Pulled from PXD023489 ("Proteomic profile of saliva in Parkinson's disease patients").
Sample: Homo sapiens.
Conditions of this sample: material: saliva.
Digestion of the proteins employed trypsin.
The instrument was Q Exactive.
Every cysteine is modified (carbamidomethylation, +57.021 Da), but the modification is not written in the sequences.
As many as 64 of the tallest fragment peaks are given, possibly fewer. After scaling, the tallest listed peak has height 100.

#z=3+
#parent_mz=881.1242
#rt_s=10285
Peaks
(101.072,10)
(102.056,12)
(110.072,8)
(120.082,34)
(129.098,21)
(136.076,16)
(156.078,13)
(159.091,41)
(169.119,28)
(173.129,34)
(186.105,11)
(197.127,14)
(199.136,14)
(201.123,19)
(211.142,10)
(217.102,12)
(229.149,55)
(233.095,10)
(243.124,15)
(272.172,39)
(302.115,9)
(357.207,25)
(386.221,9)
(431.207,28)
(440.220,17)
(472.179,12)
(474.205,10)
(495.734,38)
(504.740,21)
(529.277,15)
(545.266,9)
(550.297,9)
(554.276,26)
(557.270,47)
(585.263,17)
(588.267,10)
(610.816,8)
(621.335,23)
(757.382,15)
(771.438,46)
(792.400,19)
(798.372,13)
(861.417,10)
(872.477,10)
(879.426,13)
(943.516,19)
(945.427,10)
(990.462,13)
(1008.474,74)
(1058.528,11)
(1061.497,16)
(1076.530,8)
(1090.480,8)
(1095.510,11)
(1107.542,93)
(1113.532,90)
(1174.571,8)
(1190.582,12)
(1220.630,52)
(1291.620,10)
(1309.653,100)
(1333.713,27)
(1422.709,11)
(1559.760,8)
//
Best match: HIADLAGNSEVILPVPAFNVINGGSH
Confidence: 90%
Chemical formula: C118H185N33O36
Theoretical neutral mass: 2640.3660 Da
Error: -5.8 ppm
Matched intensity: 38%
Backbone bonds with an ion: 9 of 25
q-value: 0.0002
Protein match: Alpha-enolase (ENO1, P06733)
Precursor neutral mass: 2640.351 Da
Specificity: one end was not made by the enzyme
Order taken from the database: H1-L5, G7-N8, P14-S25
Peak assignments:
156.078,y1
550.297,b5
621.335,b6
792.400,b8
879.426,b9
440.220,b9²⁺
1008.474,b10
504.740,b10²⁺
1107.542,b11
554.276,b11²⁺
1220.630,b12
610.816,b12²⁺
1333.713,b13
1095.510,y11-NH3
861.417,b9-H2O
990.462,b10-H2O
495.734,b10-H2O²⁺
545.266,b11-H2O²⁺
529.277,internal PAFNV
102.056,Imm-E
110.072,Imm-H
120.082,Imm-F